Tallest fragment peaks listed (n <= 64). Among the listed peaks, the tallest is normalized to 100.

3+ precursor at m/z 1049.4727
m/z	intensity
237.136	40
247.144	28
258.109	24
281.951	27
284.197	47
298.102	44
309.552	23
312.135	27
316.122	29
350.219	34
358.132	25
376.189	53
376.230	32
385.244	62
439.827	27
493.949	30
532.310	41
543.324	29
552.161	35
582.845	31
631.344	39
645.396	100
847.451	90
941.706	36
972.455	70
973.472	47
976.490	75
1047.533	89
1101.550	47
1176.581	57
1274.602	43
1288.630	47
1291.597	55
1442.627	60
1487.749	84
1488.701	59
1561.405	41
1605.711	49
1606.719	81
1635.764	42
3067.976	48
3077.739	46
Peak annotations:
385.24 → y3 +SIR[Label:13C(6)15N(4)]
532.31 → y4 +F
645.40 → y5 +I
847.45 → y7 +SD
976.49 → y8 +E
1047.53 → y9 +A
1176.58 → y10 +E
1291.60 → y11 +D
1605.71 → y14 +GQE
284.20 → b3 +ALV
972.46 → b8
1442.63 → b12
258.11 → int. QE
1606.72 → y14 M+1
Suggested sequence: ALVLDC[Carbamidomethyl]HYPEDEVGQEDEAESDIFSIR[Label:13C(6)15N(4)]
ID confidence: strong
Mods: carbamidomethylation on C6 and a heavy SILAC label on R27
Chemical formula: C128[13C]6H202N30[15N]4O51S
Precursor mass error: -3.1 ppm
Share of listed intensity explained: 45%
Bond coverage: 12 of 26
Organism: Homo sapiens
Measured neutral mass: 3145.396 Da
Order not fixed by the main ion series: A1-V3, L4-Y8, P9-E12, G14-E16, S21-D22, S25-R27

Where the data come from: Taxonomy: Homo sapiens. Recorded for this sample: strain: HEK293; material: cells; extract: streptavidin pulldown; silac mix: light naive cells vs heavy SBP-tagged eIF4A1-expressing cells. For digestion, trypsin was used. MS used: Q Exactive.